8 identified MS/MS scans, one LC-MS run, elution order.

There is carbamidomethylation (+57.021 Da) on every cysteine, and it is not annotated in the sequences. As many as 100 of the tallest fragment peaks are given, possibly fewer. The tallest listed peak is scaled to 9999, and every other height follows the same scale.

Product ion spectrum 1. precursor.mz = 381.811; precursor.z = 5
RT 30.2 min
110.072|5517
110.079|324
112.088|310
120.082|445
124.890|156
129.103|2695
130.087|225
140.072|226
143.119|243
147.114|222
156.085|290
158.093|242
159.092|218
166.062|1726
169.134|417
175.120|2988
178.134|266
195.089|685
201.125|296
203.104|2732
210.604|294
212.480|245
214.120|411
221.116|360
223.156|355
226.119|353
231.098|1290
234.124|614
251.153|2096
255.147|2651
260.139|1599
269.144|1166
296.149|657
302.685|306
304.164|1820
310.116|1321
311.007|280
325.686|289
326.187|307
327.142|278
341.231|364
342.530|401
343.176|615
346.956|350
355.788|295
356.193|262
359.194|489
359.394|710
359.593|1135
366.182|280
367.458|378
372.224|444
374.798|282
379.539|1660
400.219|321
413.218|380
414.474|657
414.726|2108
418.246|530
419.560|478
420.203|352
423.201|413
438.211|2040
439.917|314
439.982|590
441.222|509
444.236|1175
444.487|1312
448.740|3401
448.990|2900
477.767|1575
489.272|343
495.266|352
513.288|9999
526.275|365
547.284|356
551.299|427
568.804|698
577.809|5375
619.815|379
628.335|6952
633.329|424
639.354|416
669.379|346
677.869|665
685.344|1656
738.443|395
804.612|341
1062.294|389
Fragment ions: 175.120 [y1 +R], 304.164 [y2 +E], 441.222 [y3 +H], 221.116 [y3++], 685.344 [y5 +PF], 343.176 [y5++], 477.767 [y7++ +LR], 513.288 [y8++ +A], 342.530 [y8+++], 577.809 [y9++ +E], 628.335 [y10++ +T], 677.869 [y11++ +V], 359.194 [y15^5], 251.153 [b2 +IH], 423.201 [b4 +GD], 551.299 [b5 +K], 325.686 [b6++ +V], 439.917 [b12+++], 158.093 [y1-NH3], 568.804 [y9-H2O++], 619.815 [y10-NH3++], 223.156 [a2], 195.089 [int. HG], 201.125 [int. VT], 203.104 [int. TE-CO], 231.098 [int. TE], 310.116 [int. HGD], 341.231 [int. ALR], 400.219 [int. GDKV], 438.211 [int. HGDK], 110.072 [imm H], 112.088 [imm R-NH3], 120.082 [imm F], 359.394 [y15^5 13C], 359.593 [y15^5 13C2]
Suggested sequence: IHGDKVTEALRPFHER (99%)
Monoisotopic mass: 1904.0017 Da
Order taken from the database: G3-D4, L10-R11

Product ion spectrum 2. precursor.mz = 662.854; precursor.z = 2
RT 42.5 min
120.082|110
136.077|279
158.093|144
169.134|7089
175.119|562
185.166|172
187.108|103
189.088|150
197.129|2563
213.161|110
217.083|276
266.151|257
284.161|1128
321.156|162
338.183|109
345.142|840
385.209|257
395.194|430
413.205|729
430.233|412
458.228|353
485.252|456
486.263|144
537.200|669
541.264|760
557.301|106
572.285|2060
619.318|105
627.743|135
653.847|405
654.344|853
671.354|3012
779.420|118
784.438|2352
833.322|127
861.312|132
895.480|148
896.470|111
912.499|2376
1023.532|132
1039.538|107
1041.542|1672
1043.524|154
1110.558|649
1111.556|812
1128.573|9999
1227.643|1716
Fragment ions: 175.119 [y1 +R], 338.183 [y2 +Y], 485.252 [y3 +F], 572.285 [y4 +S], 671.354 [y5 +V], 784.438 [y6 +I], 912.499 [y7 +Q], 1041.542 [y8 +E], 1128.573 [y9 +S], 1227.643 [y10 +V], 197.129 [b2 +PV], 284.161 [b3 +S], 413.205 [b4 +E], 541.264 [b5 +Q], 654.344 [b6 +I], 158.093 [y1-NH3], 321.156 [y2-NH3], 895.480 [y7-NH3], 1023.532 [y8-H2O], 1110.558 [y9-H2O], 1111.556 [y9-NH3], 266.151 [b3-H2O], 395.194 [b4-H2O], 169.134 [a2], 385.209 [a4], 653.847 [prec-H2O++], 185.166 [int. IV-CO], 187.108 [int. VS], 189.088 [int. SE-CO], 213.161 [int. IV], 217.083 [int. SE], 345.142 [int. SEQ], 458.228 [int. SEQI], 120.082 [imm F], 136.077 [imm Y]
Suggested sequence: PVSEQIVSFYR (99%)
Monoisotopic mass: 1323.6823 Da
Order taken from the database: none

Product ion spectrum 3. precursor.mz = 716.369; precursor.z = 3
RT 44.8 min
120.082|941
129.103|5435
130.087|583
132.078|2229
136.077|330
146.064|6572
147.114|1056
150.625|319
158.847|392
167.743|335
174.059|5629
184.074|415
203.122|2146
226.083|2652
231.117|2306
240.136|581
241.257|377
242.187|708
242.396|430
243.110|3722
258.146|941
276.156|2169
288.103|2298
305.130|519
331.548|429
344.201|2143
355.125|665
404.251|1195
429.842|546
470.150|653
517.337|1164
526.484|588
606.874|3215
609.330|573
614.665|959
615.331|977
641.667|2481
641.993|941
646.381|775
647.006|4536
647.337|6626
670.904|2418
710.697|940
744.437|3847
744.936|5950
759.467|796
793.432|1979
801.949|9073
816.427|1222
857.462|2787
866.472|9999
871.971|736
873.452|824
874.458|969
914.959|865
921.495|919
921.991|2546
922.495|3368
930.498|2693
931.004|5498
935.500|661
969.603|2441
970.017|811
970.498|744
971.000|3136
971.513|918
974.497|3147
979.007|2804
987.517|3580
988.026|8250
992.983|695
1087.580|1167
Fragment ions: 147.114 [y1 +K], 276.156 [y2 +E], 404.251 [y3 +K], 517.337 [y4 +L], 646.381 [y5 +E], 759.467 [y6 +L], 969.603 [y8 +PI], 606.874 [y10++ +SR], 670.904 [y11++ +Q], 744.437 [y12++ +F], 801.949 [y13++ +D], 866.472 [y14++ +E], 930.498 [y15++ +Q], 987.517 [y16++ +N], 174.059 [b1 +[Acetyl]-M], 288.103 [b2 +N], 129.103 [y1-H2O], 130.087 [y1-NH3], 258.146 [y2-H2O], 793.432 [y13-NH3++], 857.462 [y14-H2O++], 921.495 [y15-H2O++], 921.991 [y15-NH3++], 979.007 [y16-NH3++], 146.064 [a1], 710.697 [prec-NH3+++], 242.187 [int. LK], 243.110 [int. NQ], 120.082 [imm F], 744.936 [y12++ 13C], 922.495 [y15-NH3++ 13C], 931.004 [y15++ 13C], 988.026 [y16++ 13C]
Suggested sequence: [Acetyl]-MNQEDFQSRPILELKEK (99%)
Monoisotopic mass: 2146.0729 Da
Order taken from the database: S8-R9, P10-I11

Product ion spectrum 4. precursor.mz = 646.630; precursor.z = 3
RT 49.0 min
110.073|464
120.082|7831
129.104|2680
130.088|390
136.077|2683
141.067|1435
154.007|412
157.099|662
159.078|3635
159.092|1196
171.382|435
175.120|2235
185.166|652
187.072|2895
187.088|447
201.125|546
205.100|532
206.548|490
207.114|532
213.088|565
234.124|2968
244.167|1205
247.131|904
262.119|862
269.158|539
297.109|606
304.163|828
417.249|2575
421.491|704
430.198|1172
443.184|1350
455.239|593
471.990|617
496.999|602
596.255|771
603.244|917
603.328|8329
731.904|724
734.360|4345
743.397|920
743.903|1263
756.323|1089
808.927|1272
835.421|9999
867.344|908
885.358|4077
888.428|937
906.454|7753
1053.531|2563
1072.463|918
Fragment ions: 175.120 [y1 +R], 304.163 [y2 +E], 417.249 [y3 +I], 603.328 [y4 +W], 734.360 [y5 +M], 835.421 [y6 +T], 906.454 [y7 +A], 1053.531 [y8 +F], 187.072 [b2 +GE], 430.198 [b4 +KD], 756.323 [b7 +PDN], 885.358 [b8 +E], 443.184 [b8++], 888.428 [y7-H2O], 867.344 [b8-H2O], 159.078 [a2], 213.088 [int. DP], 603.244 [int. PDNEF], 120.082 [imm F], 159.092 [imm W]
Suggested sequence: GEKDPDNEFATMWIER (99%)
Monoisotopic mass: 1936.8625 Da
Order taken from the database: G1-E2, K3-D4, P5-N7

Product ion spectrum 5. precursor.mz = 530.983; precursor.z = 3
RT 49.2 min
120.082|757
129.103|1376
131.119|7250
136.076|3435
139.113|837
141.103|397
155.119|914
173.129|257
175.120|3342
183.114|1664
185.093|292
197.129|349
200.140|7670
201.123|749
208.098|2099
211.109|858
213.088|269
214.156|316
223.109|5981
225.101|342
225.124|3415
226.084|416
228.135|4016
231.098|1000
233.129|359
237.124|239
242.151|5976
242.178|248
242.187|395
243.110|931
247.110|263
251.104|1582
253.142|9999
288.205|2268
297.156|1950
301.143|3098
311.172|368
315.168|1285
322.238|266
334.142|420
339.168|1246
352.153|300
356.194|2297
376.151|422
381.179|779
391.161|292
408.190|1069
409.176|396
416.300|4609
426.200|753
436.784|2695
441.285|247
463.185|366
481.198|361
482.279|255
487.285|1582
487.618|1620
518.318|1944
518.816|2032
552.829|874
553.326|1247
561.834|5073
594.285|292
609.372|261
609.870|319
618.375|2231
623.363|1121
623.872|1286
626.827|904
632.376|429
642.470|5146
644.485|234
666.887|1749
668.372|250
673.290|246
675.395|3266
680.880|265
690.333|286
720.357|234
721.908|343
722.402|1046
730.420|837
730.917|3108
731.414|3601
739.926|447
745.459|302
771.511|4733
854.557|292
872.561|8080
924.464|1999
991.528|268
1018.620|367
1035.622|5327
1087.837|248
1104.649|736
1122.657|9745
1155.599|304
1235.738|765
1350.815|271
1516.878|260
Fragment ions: 175.120 [y1 +R], 288.205 [y2 +I], 416.300 [y3 +K], 642.470 [y5 +IL], 771.511 [y6 +E], 872.561 [y7 +T], 436.784 [y7++], 1035.622 [y8 +Y], 518.318 [y8++], 1122.657 [y9 +S], 561.834 [y9++], 1235.738 [y10 +L], 618.375 [y10++], 675.395 [y11++ +N], 242.151 [b2 +LQ], 356.194 [b3 +N], 200.140 [y3-NH3++], 854.557 [y7-H2O], 1104.649 [y9-H2O], 552.829 [y9-H2O++], 609.372 [y10-H2O++], 666.887 [y11-NH3++], 730.420 [y12-H2O++], 730.917 [y12-NH3++], 225.124 [b2-NH3], 339.168 [b3-NH3], 214.156 [a2], 173.129 [int. LS-CO], 183.114 [int. LS-H2O], 201.123 [int. LS], 213.088 [int. TE-H2O], 223.109 [int. SY-CO], 228.135 [int. NL], 231.098 [int. TE], 242.187 [int. LK], 243.110 [int. QN], 251.104 [int. SY], 297.156 [int. NLS-H2O], 315.168 [int. NLS], 334.142 [int. SYT-H2O], 352.153 [int. SYT], 481.198 [int. SYTE], 136.076 [imm Y], 518.816 [y8++ 13C], 609.870 [y10-H2O++ 13C], 731.414 [y12-NH3++ 13C]
Suggested sequence: LQNLSYTEILKIR (99%)
Monoisotopic mass: 1589.9141 Da
Order taken from the database: L1-Q2

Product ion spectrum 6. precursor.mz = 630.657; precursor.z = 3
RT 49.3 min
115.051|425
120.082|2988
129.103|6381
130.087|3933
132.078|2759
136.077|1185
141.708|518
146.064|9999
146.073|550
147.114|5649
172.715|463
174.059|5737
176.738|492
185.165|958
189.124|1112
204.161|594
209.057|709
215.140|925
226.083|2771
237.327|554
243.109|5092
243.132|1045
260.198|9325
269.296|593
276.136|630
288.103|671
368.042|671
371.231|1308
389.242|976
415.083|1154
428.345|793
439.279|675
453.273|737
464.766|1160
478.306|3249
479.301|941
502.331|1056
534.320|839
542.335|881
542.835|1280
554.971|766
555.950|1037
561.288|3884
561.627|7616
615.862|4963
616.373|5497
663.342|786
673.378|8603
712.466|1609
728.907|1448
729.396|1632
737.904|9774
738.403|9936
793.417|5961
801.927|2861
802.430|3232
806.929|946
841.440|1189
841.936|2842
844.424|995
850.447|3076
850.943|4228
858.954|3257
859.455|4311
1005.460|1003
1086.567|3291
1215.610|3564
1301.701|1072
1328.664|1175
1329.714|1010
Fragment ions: 147.114 [y1 +K], 260.198 [y2 +L], 389.242 [y3 +E], 502.331 [y4 +L], 712.466 [y6 +PI], 478.306 [y8++ +SR], 542.335 [y9++ +Q], 615.862 [y10++ +F], 673.378 [y11++ +D], 737.904 [y12++ +E], 801.927 [y13++ +Q], 858.954 [y14++ +N], 174.059 [b1 +[Acetyl]-M], 288.103 [b2 +N], 129.103 [y1-H2O], 130.087 [y1-NH3], 371.231 [y3-H2O], 728.907 [y12-H2O++], 729.396 [y12-NH3++], 793.417 [y13-NH3++], 850.447 [y14-NH3++], 146.064 [a1], 243.109 [int. NQ], 276.136 [int. FQ], 453.273 [int. PILE], 120.082 [imm F], 738.403 [y12++ 13C], 802.430 [y13++ 13C], 850.943 [y14-NH3++ 13C], 859.455 [y14++ 13C]
Suggested sequence: [Acetyl]-MNQEDFQSRPILELK (99%)
Monoisotopic mass: 1888.9353 Da
Order taken from the database: S8-R9, P10-I11

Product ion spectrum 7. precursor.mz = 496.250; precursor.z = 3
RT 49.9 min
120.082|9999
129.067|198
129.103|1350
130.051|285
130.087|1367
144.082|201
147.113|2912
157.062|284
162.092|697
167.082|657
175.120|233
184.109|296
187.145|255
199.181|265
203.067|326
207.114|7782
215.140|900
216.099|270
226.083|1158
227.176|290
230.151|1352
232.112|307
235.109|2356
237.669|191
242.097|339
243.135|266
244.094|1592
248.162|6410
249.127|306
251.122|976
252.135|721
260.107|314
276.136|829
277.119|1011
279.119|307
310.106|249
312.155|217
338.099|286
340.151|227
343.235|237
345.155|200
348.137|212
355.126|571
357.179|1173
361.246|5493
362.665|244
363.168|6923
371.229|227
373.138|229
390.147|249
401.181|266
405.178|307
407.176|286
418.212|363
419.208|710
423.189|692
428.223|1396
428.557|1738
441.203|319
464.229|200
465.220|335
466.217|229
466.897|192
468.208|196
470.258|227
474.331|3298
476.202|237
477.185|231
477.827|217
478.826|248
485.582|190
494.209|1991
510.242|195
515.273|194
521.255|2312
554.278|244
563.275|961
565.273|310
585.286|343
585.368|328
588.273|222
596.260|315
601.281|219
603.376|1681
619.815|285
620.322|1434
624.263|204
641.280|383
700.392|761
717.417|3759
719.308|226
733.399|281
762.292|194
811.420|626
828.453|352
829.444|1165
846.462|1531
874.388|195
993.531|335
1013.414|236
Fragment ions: 147.113 [y1 +K], 248.162 [y2 +T], 361.246 [y3 +I], 474.331 [y4 +I], 237.669 [y4++], 603.376 [y5 +E], 717.417 [y6 +N], 846.462 [y7 +E], 993.531 [y8 +F], 418.212 [y10+++ +QM], 235.109 [b2 +SF], 363.168 [b3 +Q], 494.209 [b4 +M], 641.280 [b5 +F], 1013.414 [b8 +ENE], 129.103 [y1-H2O], 130.087 [y1-NH3], 230.151 [y2-H2O], 343.235 [y3-H2O], 585.368 [y5-H2O], 700.392 [y6-NH3], 828.453 [y7-H2O], 554.278 [y9-NH3++], 345.155 [b3-H2O], 476.202 [b4-H2O], 477.185 [b4-NH3], 207.114 [a2], 466.217 [a4], 187.145 [int. IT-CO], 199.181 [int. II-CO], 215.140 [int. IT], 216.099 [int. EN-CO], 226.083 [int. EN-H2O], 227.176 [int. II], 232.112 [int. QM-CO], 243.135 [int. EI], 244.094 [int. EN], 249.127 [int. FE-CO], 251.122 [int. MF-CO], 260.107 [int. QM], 276.136 [int. FQ], 277.119 [int. FE], 279.119 [int. MF], 355.126 [int. ENE-H2O], 357.179 [int. NEI], 373.138 [int. ENE], 407.176 [int. FQM], 120.082 [imm F]
Suggested sequence: SFQMFENEIITK (99%)
Monoisotopic mass: 1485.7174 Da
Order taken from the database: S1-F2

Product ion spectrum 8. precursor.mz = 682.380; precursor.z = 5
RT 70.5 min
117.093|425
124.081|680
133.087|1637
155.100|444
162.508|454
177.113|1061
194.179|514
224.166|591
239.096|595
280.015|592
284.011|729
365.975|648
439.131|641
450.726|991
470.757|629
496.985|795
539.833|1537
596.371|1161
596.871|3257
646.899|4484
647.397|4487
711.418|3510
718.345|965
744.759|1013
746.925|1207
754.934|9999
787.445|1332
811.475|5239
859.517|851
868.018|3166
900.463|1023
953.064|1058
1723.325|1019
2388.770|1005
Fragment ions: 539.833 [y9++], 596.371 [y10++ +I], 646.899 [y11++ +T], 711.418 [y12++ +E], 754.934 [y13++ +S], 811.475 [y14++ +L], 868.018 [y15++ +I], 953.064 [y17++ +AV], 718.345 [b6], 450.726 [b8-H2O++], 647.397 [y11++ 13C]
Suggested sequence: EFKPTDISLQQSEAVILSETISPLRPQRPK (90%)
Monoisotopic mass: 3406.8460 Da
Order taken from the database: E1-D6, I7-E13, A14-V15, S22-K30

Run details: Sample from Homo sapiens. Protease used: trypsin. Fragmentation technique: HCD.